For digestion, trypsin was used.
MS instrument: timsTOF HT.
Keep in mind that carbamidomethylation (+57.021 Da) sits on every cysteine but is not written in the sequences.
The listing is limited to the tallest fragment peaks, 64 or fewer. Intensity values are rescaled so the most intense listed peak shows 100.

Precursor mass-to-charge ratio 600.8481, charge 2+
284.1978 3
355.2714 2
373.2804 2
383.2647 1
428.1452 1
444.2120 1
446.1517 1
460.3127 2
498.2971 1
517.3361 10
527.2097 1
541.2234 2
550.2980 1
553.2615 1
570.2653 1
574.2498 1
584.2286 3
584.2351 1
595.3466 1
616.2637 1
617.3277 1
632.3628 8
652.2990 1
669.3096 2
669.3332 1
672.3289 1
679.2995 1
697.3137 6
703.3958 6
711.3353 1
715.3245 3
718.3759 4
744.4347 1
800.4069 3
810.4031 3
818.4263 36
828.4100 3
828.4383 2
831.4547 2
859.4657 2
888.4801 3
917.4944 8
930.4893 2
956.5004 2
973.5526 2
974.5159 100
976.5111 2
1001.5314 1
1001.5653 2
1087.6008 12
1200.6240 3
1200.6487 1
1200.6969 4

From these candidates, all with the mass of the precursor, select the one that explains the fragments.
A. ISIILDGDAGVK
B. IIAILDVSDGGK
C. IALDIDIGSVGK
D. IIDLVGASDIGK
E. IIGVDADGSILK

IIGVDADGSILK (E). Number of matched b and y ions: 1 for A, 2 for B, 1 for C, 2 for D and 13 for E.

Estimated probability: 0.99
Annotation: {"b3+": 284.1978, "y3-H2O+": 355.2714, "y3+": 373.2804, "b4+": 383.2647, "y4+": 460.3127, "b5+": 498.2971, "y5+": 517.3361, "y6+": 632.3628, "y7+": 703.3958, "y8-H2O+": 800.4069, "b9-H2O+": 810.4031, "y8+": 818.4263, "b9+": 828.4100, "y9+": 917.4944, "y10-H2O+": 956.5004, "y10+": 974.5159, "y11+": 1087.6008}
Likely co-fragmented peptide: AELGITDDLVR, 2+, precursor 601.33. Ions: y5+ 617.3277, y6+ 718.3759, y7+ 831.4547, y8+ 888.4801, y9+ 1001.5653